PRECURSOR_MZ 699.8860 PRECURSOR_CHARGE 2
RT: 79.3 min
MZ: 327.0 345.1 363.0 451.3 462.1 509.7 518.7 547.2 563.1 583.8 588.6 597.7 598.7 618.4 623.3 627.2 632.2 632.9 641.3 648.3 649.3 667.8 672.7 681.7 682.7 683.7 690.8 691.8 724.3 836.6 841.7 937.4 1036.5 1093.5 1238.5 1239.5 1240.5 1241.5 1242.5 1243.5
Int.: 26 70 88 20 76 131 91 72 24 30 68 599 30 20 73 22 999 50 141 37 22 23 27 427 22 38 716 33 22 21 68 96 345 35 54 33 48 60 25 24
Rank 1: [+304.2071]-TLESTTVGTSV (very strong, 99%)
Mods: a TMTpro tag on the N-terminus | Chemical formula: C53[13C]7H104N12[15N]2O23 | Monoisotopic mass: 1397.7574 Da | Precursor error: +0.0 ppm | Cleavages seen: 5 of 10 | Precursor neutral mass: 1397.757 Da | Peptide ends: one end was not made by the enzyme | Residues whose order the peaks leave open: T1-E3, S4-T5, T9-V11
What each peak is: {"345.1": "y4-H2O", "363.0": "y4", "462.1": "y5", "563.1": "y6", "648.3": "b3", "690.8": "precursor-H2O(2+)", "937.4": "b6", "1036.5": "b7", "1093.5": "b8"}

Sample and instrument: The sample is from Homo sapiens. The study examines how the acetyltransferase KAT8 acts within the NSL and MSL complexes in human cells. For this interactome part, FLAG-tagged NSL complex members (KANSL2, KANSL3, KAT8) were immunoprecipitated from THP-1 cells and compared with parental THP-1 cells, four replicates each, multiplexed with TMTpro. Proteins were cut into peptides with trypsin. Which instrument and fragmentation? Orbitrap Fusion Lumos and CID. Fragment m/z values are accurate only to about 0.5.